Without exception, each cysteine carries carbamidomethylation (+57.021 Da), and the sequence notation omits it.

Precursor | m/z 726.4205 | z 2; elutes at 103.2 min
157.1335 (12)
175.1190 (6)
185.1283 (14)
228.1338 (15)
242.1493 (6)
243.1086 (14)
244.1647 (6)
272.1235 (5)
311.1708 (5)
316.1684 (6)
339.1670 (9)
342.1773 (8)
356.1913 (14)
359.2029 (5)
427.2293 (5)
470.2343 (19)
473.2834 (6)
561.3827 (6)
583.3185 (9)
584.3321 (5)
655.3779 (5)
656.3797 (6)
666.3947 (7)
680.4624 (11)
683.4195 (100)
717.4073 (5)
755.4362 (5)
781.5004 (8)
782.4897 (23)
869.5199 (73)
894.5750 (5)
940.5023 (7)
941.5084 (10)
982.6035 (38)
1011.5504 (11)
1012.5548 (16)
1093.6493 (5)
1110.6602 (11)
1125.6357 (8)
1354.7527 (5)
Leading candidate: (carb)-ALNQLSVPLGQLR (0.99)
Intensity explained: 67%; Source protein: Conserved oligomeric Golgi complex subunit 2 (COG2, Q14746); Residues: 84-96; Protein's organism: Homo sapiens
Explained peaks: {"175.1190": "y1", "473.2834": "y4", "683.4195": "y6", "782.4897": "y7", "869.5199": "y8", "982.6035": "y9", "1110.6602": "y10", "228.1338": "b2", "342.1773": "b3", "470.2343": "b4", "583.3185": "b5", "666.3947": "y6-NH3", "717.4073": "prec-H2O(2+)", "242.1493": "int QL", "243.1086": "int NQ", "356.1913": "int LNQ"}

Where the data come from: Organism of origin: Homo sapiens. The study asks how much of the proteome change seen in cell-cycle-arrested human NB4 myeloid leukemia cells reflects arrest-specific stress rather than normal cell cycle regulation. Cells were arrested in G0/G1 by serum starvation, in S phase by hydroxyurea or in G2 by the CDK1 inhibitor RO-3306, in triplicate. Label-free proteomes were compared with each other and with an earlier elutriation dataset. Sample conditions: strain: NB4; material: cells; medium: RPMI-1640; method: label-free nanoLC-MS/MS, Q Exactive, Top10 HCD. The protease here was trypsin. The technique used to fragment the peptides was HCD.